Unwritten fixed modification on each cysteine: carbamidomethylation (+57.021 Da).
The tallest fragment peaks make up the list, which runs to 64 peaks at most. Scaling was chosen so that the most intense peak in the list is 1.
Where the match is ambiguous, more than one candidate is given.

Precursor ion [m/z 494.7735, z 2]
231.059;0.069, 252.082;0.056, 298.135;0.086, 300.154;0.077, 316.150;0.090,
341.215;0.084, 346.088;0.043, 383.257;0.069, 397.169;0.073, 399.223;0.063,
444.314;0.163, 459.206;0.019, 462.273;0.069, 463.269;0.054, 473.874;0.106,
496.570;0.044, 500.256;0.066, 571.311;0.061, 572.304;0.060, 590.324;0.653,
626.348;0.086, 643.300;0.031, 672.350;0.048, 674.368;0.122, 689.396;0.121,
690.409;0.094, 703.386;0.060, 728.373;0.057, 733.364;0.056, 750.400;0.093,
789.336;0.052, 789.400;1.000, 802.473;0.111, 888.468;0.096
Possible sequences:
* DALVQVTSR 0.99
Modified residues: none
Molecular formula: C41H73N13O15
Calculated mass: 987.5349 Da
Mass error: -2.5 ppm
Cleavages seen: 4 of 8
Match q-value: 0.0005
Precursor neutral mass: 987.532 Da
Residues whose order the peaks leave open: D1-A2, Q5-V6, T7-R9
Peak identities: y5 at 590.324 | y6 at 689.396 | y7 at 802.473 | b3 at 300.154 | b4 at 399.223 | b6 at 626.348 | internal-LVQ at 341.215

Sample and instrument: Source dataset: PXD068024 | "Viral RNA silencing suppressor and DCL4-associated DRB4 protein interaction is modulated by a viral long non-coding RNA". Sample from Nicotiana benthamiana. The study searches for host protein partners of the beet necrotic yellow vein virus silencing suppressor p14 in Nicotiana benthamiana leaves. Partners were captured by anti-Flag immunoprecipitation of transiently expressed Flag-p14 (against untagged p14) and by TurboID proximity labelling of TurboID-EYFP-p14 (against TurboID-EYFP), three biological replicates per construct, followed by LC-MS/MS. Sample details: material: leaf; treatment: TurboID-EYFP-p14 (bait); extract: streptavidin enrichment of biotinylated proteins; dose: 200 µM biotin; time: 40 h post-infiltration plus 6 h biotin; method: timsTOF Pro 2, DDA. Protein cleavage by trypsin.